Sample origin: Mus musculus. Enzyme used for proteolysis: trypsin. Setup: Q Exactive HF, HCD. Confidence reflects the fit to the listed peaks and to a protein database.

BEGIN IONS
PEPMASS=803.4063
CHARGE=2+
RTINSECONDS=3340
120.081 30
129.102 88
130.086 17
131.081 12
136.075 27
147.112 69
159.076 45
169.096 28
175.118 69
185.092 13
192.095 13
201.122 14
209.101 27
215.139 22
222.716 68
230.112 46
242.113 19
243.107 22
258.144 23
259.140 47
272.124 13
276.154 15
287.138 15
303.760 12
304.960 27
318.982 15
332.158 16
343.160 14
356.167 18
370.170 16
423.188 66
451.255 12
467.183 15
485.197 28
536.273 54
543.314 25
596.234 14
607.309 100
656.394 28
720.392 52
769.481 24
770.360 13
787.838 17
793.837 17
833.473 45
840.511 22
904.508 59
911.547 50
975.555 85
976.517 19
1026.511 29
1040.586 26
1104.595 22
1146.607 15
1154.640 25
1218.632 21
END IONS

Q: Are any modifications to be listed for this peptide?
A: Yes. Modification entry: oxidation on M13.

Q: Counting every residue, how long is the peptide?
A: The peptide has 15 residues.

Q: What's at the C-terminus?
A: K (lysine).

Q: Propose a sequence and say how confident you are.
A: {"TGTQNEAALLALM(ox)EK": "99%"}

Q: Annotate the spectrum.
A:
y1+ +K 147.112
y2+ +E 276.154
y3+ +M(ox) 423.188
y4+ +L 536.273
y5+ +A 607.309
y6+ +L 720.392
y7+ +L 833.473
y8+ +A 904.508
y9+ +A 975.555
y10+ +E 1104.595
y11+ +N 1218.632
b2+ +TG 159.076
y1-H2O+ 129.102
y1-NH3+ 130.086
y2-H2O+ 258.144
y5-CH4SO+ 543.314
y6-CH4SO+ 656.394
y7-CH4SO+ 769.481
y8-CH4SO+ 840.511
y9-CH4SO+ 911.547
y11-CH4SO+ 1154.640
b3-H2O+ 242.113
b4-H2O+ 370.170
b5-NH3+ 485.197
a2+ 131.081
internal-TQ 230.112
internal-QN 243.107
internal-EAA 272.124